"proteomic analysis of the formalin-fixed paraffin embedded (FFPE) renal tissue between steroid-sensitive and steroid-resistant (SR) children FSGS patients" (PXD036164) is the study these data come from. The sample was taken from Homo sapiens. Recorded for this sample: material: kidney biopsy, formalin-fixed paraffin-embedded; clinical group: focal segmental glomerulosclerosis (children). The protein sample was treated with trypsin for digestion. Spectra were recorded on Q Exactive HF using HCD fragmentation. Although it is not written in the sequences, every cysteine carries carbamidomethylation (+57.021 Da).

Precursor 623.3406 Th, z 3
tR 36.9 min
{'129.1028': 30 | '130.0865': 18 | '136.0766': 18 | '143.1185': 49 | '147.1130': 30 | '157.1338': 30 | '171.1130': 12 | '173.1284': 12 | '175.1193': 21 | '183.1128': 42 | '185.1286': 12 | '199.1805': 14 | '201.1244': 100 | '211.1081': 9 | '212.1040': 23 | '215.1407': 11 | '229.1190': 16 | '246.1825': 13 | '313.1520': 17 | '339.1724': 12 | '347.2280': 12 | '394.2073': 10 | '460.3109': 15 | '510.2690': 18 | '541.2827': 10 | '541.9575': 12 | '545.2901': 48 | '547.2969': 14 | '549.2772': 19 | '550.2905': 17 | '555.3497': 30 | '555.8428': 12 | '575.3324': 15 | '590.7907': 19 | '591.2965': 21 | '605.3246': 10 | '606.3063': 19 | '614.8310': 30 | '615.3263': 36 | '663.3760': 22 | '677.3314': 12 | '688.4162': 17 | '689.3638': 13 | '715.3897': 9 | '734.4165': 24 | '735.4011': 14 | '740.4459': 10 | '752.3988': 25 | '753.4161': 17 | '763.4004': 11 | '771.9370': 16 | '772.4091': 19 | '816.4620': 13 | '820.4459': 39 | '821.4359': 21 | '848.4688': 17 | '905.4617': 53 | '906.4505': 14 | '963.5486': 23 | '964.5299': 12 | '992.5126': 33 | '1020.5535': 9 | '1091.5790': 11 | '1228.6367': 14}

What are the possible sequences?
EVPNTVHQFQLDITVK
Probability: 0.99

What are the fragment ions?
y1-18 at 129.1028, y1-17 at 130.0865, y1 at 147.1130, a2 at 201.1244, b2-18 at 211.1081, b2 at 229.1190, y2 at 246.1825, int PNT at 313.1520, y3 at 347.2280, y4 at 460.3109, y14^3 at 547.2969, int PNTVH at 549.2772, y5 at 575.3324, b10^2 at 590.7907, b10^2 M+1 at 591.2965, y10^2 at 614.8310, int PNTVHQ at 677.3314, y6 at 688.4162, y13-17^2 at 763.4004, y14^2 at 820.4459, b8 at 905.4617, y8 at 963.5486